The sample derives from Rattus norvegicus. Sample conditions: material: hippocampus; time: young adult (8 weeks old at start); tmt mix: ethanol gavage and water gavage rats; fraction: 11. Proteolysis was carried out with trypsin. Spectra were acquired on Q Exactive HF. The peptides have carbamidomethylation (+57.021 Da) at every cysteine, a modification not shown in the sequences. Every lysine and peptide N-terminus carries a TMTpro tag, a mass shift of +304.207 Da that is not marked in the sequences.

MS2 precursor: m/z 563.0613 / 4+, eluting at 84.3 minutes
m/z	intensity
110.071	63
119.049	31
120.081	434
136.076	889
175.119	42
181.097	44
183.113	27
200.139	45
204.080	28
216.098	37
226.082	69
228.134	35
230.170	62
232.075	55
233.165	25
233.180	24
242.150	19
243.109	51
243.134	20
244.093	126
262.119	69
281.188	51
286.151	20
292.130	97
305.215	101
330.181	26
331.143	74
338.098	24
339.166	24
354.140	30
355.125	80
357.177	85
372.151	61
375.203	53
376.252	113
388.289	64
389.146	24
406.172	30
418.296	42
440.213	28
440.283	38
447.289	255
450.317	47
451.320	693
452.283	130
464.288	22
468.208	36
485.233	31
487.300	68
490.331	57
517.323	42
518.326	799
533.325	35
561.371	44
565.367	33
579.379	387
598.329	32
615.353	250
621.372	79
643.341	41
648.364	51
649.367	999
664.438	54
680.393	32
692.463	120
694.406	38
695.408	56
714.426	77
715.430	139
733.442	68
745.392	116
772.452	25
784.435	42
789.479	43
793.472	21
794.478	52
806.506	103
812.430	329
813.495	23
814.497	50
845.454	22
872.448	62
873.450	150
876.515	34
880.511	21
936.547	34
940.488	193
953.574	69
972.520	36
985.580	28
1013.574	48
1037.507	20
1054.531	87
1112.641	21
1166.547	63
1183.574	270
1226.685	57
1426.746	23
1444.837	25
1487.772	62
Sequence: AAAMYQNELFNLQK (almost certain, 99%)
Chemical formula: C89[13C]14H163N21[15N]4O28S
Calculated monoisotopic mass: 2248.2171 Da
Mass error: -0.5 ppm
Share of listed intensity explained: 70%
Bonds covered: 13 of 13
Neutral mass: 2248.216 Da
Residues the ladder does not order: none
Annotated peaks: 120.081 -> imm. F | 136.076 -> imm. Y | 200.139 -> internal NL-CO | 216.098 -> internal NE-CO | 226.082 -> internal NE-H2O | 228.134 -> internal NL | 242.150 -> internal LQ | 243.109 -> internal QN | 243.134 -> internal EL | 244.093 -> internal NE | 262.119 -> internal FN | 292.130 -> internal YQ | 305.215 -> cleaved tag | 339.166 -> internal NEL-H2O | 354.140 -> internal QNE-H2O | 357.177 -> internal NEL | 372.151 -> internal QNE | 375.203 -> internal LFN | 376.252 -> b1 | 406.172 -> internal YQN | 447.289 -> b2 | 451.320 -> y1 | 485.233 -> internal QNEL | 490.331 -> a3 | 518.326 -> b3 | 561.371 -> y2-H2O | 579.379 -> y2 | 621.372 -> a4 | 649.367 -> b4 | 692.463 -> y3 | 784.435 -> a5 | 789.479 -> y4-NH3 | 806.506 -> y4 | 812.430 -> b5 | 936.547 -> y5-NH3 | 940.488 -> b6 | 953.574 -> y5 | 1037.507 -> b7-NH3 | 1054.531 -> b7 | 1166.547 -> b8-NH3 | 1183.574 -> b8